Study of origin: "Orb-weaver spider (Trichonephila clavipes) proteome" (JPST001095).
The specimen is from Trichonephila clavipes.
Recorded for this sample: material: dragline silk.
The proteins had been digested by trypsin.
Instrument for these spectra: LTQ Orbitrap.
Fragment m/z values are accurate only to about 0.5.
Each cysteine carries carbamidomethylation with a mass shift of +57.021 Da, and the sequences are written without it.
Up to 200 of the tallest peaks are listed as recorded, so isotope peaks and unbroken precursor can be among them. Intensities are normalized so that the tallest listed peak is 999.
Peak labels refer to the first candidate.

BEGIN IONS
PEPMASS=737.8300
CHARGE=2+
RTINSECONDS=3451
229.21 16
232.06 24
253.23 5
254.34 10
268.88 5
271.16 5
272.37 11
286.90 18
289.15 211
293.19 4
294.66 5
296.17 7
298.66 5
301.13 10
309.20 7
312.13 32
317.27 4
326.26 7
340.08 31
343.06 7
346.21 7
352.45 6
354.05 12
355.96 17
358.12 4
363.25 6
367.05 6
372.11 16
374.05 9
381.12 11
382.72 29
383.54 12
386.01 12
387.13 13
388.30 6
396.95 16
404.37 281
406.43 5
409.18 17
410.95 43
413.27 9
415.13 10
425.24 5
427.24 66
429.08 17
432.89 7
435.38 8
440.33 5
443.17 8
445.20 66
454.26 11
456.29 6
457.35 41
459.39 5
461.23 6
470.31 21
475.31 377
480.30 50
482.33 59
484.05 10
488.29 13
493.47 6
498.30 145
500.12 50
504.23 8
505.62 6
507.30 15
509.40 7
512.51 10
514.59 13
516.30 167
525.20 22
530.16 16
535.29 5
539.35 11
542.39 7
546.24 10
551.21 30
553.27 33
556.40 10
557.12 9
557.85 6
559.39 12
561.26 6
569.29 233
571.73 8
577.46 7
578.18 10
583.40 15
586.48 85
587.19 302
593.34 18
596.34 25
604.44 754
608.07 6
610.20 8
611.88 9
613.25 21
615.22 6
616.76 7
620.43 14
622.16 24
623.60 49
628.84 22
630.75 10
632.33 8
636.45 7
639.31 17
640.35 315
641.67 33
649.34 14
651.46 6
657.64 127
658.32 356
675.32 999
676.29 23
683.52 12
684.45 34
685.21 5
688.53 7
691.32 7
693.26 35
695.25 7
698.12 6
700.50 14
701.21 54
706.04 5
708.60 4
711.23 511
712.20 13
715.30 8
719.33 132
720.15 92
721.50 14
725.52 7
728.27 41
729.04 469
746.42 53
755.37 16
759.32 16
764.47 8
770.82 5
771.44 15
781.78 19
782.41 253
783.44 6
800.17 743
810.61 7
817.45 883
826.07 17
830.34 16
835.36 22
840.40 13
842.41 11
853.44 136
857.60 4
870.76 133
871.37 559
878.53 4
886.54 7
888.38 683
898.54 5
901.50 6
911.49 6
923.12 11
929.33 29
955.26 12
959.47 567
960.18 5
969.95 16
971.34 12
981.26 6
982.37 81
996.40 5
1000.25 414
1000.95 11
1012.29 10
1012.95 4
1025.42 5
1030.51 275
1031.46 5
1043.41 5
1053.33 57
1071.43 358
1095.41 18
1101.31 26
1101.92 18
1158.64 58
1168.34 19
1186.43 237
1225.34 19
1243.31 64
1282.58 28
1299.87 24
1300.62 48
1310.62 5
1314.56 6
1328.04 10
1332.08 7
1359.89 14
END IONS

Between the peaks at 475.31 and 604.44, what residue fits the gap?
A residue mass of 129.04, that of glutamate (E), matches the observed gap of 129.13.

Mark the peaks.
232.06 y2 +GR; 289.15 y3 +G; 404.37 y4 +D; 475.31 y5 +A; 604.44 y6 +E; 675.32 y7 +A; 746.42 y8 +A; 817.45 y9 +A; 888.38 y10 +A; 959.47 y11 +A; 480.30 y11(2+); 1030.51 y12 +A; 551.21 y13(2+) +A; 1158.64 y14 +G; 445.20 b6; 516.30 b7 +A; 587.19 b8 +A; 658.32 b9 +A; 800.17 b11 +AA; 871.37 b12 +A; 1000.25 b13 +E; 1071.43 b14 +A; 1186.43 b15 +D; 1300.62 b17 +GG; 457.35 y5-H2O; 728.27 y8-H2O; 427.24 b6-H2O; 498.30 b7-H2O; 569.29 b8-H2O; 640.35 b9-H2O; 711.23 b10-H2O; 782.41 b11-H2O; 853.44 b12-H2O; 982.37 b13-H2O; 1053.33 b14-H2O; 1282.58 b17-H2O; 729.04 prec-H2O(2+); 676.29 y7 iso1; 712.20 b10-H2O iso1; 783.44 b11-H2O iso1; 1031.46 y12 iso1

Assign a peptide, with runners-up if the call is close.
GGDSGAAAAAAAEADGGR (99%)

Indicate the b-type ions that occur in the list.
b6, b7, b8, b9, b11, b12, b13, b14, b15 and b17.